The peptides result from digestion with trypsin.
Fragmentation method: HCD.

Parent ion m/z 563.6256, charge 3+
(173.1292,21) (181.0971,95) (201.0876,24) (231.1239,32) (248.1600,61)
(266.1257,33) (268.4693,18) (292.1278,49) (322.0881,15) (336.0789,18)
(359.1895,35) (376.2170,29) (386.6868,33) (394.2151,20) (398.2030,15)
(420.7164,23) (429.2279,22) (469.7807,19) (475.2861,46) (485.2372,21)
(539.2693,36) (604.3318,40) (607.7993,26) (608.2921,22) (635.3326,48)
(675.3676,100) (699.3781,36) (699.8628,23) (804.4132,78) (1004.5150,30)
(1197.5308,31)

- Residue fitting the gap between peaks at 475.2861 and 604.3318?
  gap=129.0457; residue=glutamate (E); residue mass=129.0426

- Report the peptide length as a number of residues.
  14 residues in total.

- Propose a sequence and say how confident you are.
  YQKHQSLEAEVQTK
Probability correct: 99%

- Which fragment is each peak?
  201.0876 EA internal; 248.1600 y_2; 266.1257 HQ internal; 292.1278 b_2; 359.1895 y_3-NH3; 376.2170 y_3; 386.6868 b_6(2+); 475.2861 y_4; 539.2693 b_4-H2O; 604.3318 y_5; 607.7993 b_10(2+); 635.3326 y_11(2+); 675.3676 y_6; 699.3781 y_12(2+); 804.4132 y_7; 1004.5150 y_9; 1197.5308 b_10-NH3

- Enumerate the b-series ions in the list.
  b2, b6 and b10.

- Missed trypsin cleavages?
  After K3; 1 in total.

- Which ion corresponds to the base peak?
  Identity of m/z 675.3676: y_6 - the last 6 residues (AEVQTK), charge 1+.

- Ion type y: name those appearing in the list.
  y2, y3, y4, y5, y6, y7, y9, y11 and y12.